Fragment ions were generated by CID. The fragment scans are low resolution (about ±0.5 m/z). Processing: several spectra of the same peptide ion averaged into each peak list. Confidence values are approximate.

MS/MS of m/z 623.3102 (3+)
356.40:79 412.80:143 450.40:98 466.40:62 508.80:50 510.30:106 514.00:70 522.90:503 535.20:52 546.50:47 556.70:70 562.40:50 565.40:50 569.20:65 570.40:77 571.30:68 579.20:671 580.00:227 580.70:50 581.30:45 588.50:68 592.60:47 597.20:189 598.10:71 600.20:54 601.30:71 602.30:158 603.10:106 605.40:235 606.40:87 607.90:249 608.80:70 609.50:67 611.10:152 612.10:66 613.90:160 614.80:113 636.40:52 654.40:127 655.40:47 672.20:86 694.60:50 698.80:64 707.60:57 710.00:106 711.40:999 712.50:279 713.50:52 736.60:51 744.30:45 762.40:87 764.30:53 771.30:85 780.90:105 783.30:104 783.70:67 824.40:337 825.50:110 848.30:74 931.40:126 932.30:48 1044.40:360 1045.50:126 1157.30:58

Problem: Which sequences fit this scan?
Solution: Q(-17.03)PVFM(+15.99)TNNLIGGFFQR
Confidence in the match: 99%

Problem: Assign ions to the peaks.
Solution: 412.80 y7++, 450.40 y3, 466.40 b8++, 522.90 b9++, 579.20 b10++ or y4-H2O, 597.20 y4, 598.10 y4 isotope, 602.30 b5, 607.90 b11++, 654.40 y5, 655.40 y5 isotope, 707.60 y12++, 710.00 b13++, 711.40 y6, 712.50 y6 isotope, 780.90 y13++, 783.30 b14++, 824.40 y7, 825.50 y7 isotope, 931.40 b8, 932.30 b8 isotope, 1044.40 b9, 1045.50 b9 isotope

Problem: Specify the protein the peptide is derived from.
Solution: Elongation factor 1-gamma (tef3, P40921), residues 309 to 324.

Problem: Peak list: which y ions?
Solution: y3, y4, y5, y6, y7, y12 and y13.

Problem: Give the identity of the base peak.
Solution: At m/z 711.40: y6, corresponding to the last 6 residues (GGFFQR), charge 1+.